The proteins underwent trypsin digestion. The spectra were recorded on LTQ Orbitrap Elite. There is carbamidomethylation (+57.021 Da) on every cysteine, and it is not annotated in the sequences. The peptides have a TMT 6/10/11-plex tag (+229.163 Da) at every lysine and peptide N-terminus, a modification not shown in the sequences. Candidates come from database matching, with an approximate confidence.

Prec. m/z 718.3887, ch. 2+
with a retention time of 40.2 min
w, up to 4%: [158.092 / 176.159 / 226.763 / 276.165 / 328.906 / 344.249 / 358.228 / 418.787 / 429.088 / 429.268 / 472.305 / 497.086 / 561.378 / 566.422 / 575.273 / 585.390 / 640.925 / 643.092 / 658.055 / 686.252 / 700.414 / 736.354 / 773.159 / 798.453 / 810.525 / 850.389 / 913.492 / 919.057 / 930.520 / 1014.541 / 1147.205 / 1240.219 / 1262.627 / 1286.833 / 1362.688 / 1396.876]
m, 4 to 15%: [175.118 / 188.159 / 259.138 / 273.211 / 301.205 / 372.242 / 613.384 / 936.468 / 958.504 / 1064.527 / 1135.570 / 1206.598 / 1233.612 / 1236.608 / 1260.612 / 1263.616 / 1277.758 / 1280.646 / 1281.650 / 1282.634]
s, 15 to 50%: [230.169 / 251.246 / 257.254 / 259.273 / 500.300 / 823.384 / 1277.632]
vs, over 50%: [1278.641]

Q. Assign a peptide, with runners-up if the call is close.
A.
* AAQISSGNTTTR (very strong, 99%)

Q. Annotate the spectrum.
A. 175.118: y1, 276.165: y2, 736.354: y7, 823.384: y8, 936.468: y9, 1064.527: y10, 1135.570: y11, 301.205: b1, 372.242: b2, 500.300: b3, 613.384: b4, 700.414: b5, 958.504: b8, 158.092: y1-NH3, 259.138: y2-NH3, 575.273: y5-NH3, 273.211: a1, 344.249: a2, 472.305: a3, 585.390: a4, 930.520: a8, 230.169: whole tag

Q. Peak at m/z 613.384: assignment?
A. That's b4 at m/z 613.384, in other words the first 4 residues (AAQI), charge 1+.

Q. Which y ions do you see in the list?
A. y1, y2, y7, y8, y9, y10 and y11.

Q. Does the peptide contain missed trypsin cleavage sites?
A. No.

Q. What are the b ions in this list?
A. b1, b2, b3, b4, b5 and b8.